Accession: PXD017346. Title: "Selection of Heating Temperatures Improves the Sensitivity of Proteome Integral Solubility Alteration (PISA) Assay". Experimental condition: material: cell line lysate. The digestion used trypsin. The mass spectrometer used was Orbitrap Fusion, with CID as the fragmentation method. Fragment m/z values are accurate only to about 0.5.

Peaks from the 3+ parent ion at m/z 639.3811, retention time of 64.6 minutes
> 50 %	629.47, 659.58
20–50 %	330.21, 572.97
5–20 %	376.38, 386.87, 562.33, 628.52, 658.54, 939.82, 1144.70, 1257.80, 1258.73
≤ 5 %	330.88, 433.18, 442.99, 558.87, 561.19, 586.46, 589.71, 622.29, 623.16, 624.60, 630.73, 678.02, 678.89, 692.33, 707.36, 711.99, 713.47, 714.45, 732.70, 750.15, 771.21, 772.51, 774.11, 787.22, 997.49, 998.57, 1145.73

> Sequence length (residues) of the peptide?
Residues: 12.

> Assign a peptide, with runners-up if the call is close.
{"(+229.16)-EIISDPLFIPWK(+229.16)": "99%"}

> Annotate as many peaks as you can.
- 629.47: b9++
- 659.58: y3
- 572.97: b8++
- 330.21: y3++
- 1257.80: b9
- 376.38: y1
- 1144.70: b8
- 1258.73: b9 iso1
- 386.87: y4++
- 562.33: y2
- 997.49: b7
- 1145.73: b8 iso1
- 772.51: y4
- 678.02: b10++
- 998.57: b7 iso1
- 442.99: b6++